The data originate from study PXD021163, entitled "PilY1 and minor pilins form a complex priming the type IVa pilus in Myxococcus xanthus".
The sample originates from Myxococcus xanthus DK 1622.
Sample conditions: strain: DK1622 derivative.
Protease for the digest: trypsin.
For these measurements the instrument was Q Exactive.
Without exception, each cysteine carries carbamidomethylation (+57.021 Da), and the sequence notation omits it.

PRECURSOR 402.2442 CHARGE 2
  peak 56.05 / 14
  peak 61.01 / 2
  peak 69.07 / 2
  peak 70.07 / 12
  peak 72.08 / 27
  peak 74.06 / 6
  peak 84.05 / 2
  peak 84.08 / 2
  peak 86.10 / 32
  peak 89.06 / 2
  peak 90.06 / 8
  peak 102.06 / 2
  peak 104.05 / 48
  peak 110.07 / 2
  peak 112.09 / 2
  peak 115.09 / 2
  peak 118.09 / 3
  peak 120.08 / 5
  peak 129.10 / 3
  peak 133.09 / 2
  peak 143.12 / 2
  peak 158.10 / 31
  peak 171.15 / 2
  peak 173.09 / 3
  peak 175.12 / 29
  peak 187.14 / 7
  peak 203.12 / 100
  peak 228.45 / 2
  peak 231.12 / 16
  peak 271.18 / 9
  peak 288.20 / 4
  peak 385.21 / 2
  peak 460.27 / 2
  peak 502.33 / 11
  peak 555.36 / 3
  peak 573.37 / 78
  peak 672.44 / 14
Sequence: MVATILR
Confidence: 0.99
Mass error: +0.4 ppm
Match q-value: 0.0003
Protein match: acetyl-CoA C-acyltransferase (MXAN_5135, Q1D234)
Position in protein: 363-369
Organism: Myxococcus xanthus
Neutral mass: 802.474 Da
Order not shown by the fragments: T4-I5
Peak identities:
72.08	imm. V
74.06	imm. T
86.10	imm. L/I
104.05	imm. M
112.09	imm. R-NH3
173.09	int AT
175.12	y1
203.12	a2
231.12	b2
271.18	y2-NH3
288.20	y2
502.33	y4
555.36	y5-H2O
573.37	y5
672.44	y6